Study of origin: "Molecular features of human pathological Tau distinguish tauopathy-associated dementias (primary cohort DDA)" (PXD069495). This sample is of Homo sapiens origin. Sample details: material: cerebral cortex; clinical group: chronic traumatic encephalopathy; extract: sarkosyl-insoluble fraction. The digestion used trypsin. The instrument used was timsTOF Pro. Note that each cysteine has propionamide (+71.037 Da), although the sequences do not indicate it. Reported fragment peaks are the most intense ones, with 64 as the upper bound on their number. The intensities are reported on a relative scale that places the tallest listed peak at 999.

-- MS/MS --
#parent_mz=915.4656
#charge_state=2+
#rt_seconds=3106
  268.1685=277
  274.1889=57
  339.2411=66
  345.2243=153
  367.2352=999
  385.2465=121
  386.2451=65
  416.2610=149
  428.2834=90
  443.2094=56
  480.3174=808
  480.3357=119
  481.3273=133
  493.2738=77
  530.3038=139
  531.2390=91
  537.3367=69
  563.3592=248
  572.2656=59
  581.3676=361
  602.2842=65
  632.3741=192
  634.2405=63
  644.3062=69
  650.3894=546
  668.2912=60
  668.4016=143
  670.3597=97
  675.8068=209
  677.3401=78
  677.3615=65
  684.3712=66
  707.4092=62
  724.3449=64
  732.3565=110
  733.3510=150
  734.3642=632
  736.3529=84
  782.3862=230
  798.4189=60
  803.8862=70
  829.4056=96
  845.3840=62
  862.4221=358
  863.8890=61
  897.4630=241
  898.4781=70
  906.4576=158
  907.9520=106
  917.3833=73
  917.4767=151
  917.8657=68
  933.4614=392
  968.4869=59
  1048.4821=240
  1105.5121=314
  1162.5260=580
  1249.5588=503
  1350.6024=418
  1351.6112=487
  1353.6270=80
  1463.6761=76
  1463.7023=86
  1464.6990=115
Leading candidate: [Delta:H(2)C(2)]-AIGVLTSGGDAQGM[Oxidation]NAAVR 90%
Mods: an acetaldehyde adduct on the N-terminus and oxidation on M14 | Calculated monoisotopic mass: 1828.9101 Da | Bonds covered: 15 of 18 | Precursor neutral mass: 1828.917 Da | Residues the ladder does not order: A1-G3, V18-R19
Matched peaks: 268.1685: b3; 274.1889: y2; 339.2411: a4; 345.2243: y3; 367.2352: b4; 416.2610: y4; 480.3174: b5; 530.3038: y5; 563.3592: b6-18; 581.3676: b6; 650.3894: b7-18; 668.4016: b7; 670.3597: y7-64; 675.8068: y14(2+); 677.3401: y6; 707.4092: b8-18; 732.3565: y15(2+); 734.3642: y7; 798.4189: y8-64; 845.3840: y8-17; 862.4221: y8; 897.4630: b10; 906.4576: prec-18(2+); 933.4614: y9; 968.4869: b11; 1048.4821: y10; 1105.5121: y11; 1162.5260: y12; 1249.5588: y13; 1350.6024: y14; 1351.6112: y14 iso1; 1463.7023: y15; 1464.6990: y15 iso1